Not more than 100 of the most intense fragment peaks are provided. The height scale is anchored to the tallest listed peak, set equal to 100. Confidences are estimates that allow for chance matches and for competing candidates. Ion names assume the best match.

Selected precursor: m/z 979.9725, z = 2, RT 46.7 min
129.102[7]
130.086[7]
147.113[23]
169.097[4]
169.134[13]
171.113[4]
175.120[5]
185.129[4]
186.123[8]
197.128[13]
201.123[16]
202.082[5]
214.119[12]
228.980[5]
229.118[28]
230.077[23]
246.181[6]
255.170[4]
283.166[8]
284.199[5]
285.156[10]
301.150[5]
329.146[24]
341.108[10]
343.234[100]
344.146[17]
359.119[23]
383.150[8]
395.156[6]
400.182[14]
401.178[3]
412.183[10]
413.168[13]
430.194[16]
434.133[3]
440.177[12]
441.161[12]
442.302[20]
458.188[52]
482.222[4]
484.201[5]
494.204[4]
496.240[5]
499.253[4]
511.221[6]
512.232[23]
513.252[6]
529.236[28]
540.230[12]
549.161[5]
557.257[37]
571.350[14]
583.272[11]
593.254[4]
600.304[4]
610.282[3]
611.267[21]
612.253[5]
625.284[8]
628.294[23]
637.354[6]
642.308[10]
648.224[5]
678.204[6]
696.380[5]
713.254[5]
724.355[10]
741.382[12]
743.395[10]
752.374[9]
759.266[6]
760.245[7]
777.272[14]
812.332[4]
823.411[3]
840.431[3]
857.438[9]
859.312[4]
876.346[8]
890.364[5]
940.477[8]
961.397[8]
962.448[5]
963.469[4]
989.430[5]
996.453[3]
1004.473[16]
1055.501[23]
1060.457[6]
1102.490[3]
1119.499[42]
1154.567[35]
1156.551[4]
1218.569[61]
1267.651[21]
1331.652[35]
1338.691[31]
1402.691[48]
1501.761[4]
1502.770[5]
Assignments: y1-H2O+ (129.102); y1-NH3+ (130.086); y1+ (147.113); int(VP-CO) (169.134); int(VA) (171.113); int(AI) (185.129); int(NV-CO) (186.123); int(VP) (197.128); a2+ (201.123); int(DN-CO) (202.082); int(NV) (214.119); b2+ (229.118); int(DN) (230.077); y2+ (246.181); int(VAI) (284.199); int(NVA) (285.156); int(DNV) (329.146); int(EDN-H2O) (341.108); y3+ (343.234); b3+ (344.146); int(EDN) (359.119); int(DNVA) (400.182); a4+ (430.194); int(DM[Oxidation]NG) (434.133); b4-H2O+ (440.177); b4-NH3+ (441.161); y4+ (442.302); b4+ (458.188); b5-NH3+ (540.230); b5+ (557.257); y5+ (571.350); a6+ (600.304); b6-H2O+ (610.282); b6-NH3+ (611.267); b6+ (628.294); b7-NH3+ (724.355); b7+ (741.382); y7+ (743.395); y8+ (857.438); y9-CH4SO+ (940.477); y9+ (1004.473); y10-CH4SO+ (1055.501); y10+ (1119.499); y11-CH4SO+ (1154.567); y11+ (1218.569); y12-CH4SO+ (1267.651); y12+ (1331.652); y13-CH4SO+ (1338.691); y13+ (1402.691); y14+ (1501.761); y14+ 13C (1502.770)
Sequence: VEDNVAIVDM[Oxidation]NGDEVPVK (confident)
Mods: oxidation on M10; Molecular formula: C82H135N21O32S; Theoretical neutral mass: 1957.9303 Da; Mass error: +0.1 ppm; Matched intensity: 75%; Bonds covered: 15 of 17; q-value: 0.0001; Observed mass: 1957.930 Da

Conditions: The sample: organism: Metallosphaera javensis; material: whole cells; treatment: none (host monoculture). Proteolytic enzyme: trypsin. Which instrument and fragmentation? Orbitrap Exploris 480 and HCD.